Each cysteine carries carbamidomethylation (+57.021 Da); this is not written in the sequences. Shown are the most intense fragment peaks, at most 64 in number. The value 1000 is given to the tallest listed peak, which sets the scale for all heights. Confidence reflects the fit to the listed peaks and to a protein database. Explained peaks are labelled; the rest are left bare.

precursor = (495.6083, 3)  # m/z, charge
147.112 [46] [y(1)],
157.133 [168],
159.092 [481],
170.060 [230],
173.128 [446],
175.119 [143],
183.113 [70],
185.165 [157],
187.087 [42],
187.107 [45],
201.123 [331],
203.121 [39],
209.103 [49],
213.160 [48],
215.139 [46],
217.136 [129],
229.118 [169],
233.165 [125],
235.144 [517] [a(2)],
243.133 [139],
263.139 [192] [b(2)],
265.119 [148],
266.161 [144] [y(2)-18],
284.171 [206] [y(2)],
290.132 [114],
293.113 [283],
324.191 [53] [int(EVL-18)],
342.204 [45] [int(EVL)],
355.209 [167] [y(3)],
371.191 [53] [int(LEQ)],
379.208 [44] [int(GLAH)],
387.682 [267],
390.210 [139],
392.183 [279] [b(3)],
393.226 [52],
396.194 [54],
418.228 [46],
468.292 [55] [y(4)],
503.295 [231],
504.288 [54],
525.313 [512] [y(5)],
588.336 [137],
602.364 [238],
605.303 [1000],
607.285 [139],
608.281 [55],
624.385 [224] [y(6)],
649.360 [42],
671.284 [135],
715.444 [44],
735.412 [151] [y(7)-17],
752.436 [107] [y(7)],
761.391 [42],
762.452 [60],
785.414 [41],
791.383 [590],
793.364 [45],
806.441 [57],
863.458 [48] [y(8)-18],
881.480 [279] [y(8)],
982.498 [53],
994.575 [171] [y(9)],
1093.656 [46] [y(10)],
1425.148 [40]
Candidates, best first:
1. VYEVLEQVGLAHK (firm, 99%)
Monoisotopic mass: 1483.8035 Da
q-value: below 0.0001
Protein: Cell division ATP-binding protein FtsE (ftsE, Q6MRC3)
Precursor neutral mass: 1483.803 Da
Probably mixed in: NTQDAELIVISQR, charge 3, m/z 496.27; its peaks: 175.119 y(1), 390.210 y(3), 503.295 y(4), 602.364 y(5), 715.444 y(6)

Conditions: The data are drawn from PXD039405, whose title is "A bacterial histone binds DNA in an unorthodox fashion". Conditions of this sample: organism: Bdellovibrio bacteriovorus; material: cells; extract: whole cell extract; method: Q Exactive, HCD, 120 min gradient. Digested with trypsin. MS/MS fragmentation: HCD.